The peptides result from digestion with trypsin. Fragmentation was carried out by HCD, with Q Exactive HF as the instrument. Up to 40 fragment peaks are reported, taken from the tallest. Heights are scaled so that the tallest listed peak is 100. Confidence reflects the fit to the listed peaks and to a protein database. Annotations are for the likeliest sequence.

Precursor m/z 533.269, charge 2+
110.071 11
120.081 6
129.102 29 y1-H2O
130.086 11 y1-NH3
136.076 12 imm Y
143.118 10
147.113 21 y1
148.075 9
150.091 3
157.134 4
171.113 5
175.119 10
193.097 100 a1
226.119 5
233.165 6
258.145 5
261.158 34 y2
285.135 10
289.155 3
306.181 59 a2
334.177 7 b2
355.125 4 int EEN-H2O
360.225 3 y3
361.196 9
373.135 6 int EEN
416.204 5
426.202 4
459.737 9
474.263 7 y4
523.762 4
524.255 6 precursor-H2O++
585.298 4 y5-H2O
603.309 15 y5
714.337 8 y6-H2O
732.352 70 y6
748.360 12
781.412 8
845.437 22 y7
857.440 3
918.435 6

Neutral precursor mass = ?
1064.523 Da, the result of (m/z minus 1.00728) times 2.

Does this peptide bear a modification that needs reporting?
Yep: carbamidomethylation on the N-terminus.

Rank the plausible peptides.
* (cam)-YIEENVNK, probability 85%

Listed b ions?
b2.